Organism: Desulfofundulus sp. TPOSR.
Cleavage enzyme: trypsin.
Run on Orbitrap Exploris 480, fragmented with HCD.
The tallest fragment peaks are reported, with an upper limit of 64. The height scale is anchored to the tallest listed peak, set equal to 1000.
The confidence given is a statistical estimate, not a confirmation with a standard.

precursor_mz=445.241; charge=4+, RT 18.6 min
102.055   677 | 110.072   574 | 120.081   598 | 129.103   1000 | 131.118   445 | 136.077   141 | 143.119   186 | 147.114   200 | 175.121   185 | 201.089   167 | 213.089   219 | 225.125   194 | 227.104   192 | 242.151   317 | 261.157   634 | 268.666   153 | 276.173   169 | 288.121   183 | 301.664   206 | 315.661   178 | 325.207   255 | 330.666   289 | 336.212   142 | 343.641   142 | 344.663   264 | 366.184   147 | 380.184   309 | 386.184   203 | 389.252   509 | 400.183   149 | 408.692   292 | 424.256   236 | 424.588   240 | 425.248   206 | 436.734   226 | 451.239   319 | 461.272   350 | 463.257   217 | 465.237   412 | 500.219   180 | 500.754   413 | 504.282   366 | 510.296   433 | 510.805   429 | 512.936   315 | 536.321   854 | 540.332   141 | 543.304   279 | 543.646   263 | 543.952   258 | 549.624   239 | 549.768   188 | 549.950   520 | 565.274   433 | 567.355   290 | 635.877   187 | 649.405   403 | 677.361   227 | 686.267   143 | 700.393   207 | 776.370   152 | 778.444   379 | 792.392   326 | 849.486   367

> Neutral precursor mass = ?
From (m/z − 1.00728) × 4 we get 1776.935 Da.

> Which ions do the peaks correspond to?
102.06 (imm. E) | 110.07 (imm. H) | 120.08 (imm. F) | 129.10 (y_1-H2O+) | 147.11 (y_1+) | 201.09 (internal AE) | 225.13 (b_2-NH3+) | 242.15 (b_2+) | 261.16 (y_2+) | 268.67 (y_4++) | 276.17 (internal FK) | 315.66 (b_5++) | 325.21 (y_5++) | 380.18 (b_6++) | 389.25 (y_3+) | 400.18 (b_7-NH3++) | 408.69 (b_7++) | 425.25 (y_7++) | 465.24 (b_8++) | 500.75 (b_9++) | 510.30 (y_9++) | 512.94 (y_13+++) | 536.32 (y_4+) | 565.27 (b_10++) | 649.41 (y_5+) | 778.44 (y_6+) | 849.49 (y_7+)

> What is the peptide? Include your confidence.
LQHNHEGLAELFKNK, almost certain, 99%

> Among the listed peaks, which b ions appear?
b2, b5, b6, b7, b8, b9 and b10.